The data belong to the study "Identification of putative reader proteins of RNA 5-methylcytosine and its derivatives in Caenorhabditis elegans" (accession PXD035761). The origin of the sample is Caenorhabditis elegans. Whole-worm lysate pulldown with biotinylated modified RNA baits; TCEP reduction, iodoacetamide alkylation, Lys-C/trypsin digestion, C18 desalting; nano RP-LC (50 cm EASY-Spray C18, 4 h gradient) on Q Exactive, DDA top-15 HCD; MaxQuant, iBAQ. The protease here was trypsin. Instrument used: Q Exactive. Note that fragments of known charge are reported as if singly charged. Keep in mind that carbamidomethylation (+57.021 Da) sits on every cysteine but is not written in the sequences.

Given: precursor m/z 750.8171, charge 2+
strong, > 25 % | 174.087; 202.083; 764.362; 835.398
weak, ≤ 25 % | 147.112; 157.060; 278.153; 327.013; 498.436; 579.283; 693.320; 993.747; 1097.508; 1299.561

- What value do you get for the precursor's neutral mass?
  The value is 1499.620 Da, the product of (m/z − 1.00728) and 2.

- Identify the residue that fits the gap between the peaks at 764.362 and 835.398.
  Spacing 71.036 -> alanine (A), residue mass 71.037.

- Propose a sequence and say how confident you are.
  NSSDDFAANTAEMK 0.99

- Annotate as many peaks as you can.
  147.112 [y1], 174.087 [a2], 202.083 [b2], 278.153 [y2], 579.283 [y5], 693.320 [y6], 764.362 [y7], 835.398 [y8], 1097.508 [y10], 1299.561 [y12]

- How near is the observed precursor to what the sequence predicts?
  Calculated m/z 750.8172 implies an error of -0.1 ppm.

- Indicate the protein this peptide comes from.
  Probable methylcrotonoyl-CoA carboxylase beta chain, mitochondrial (mccc-2, P34385), residues 82 to 95.

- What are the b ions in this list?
  b2.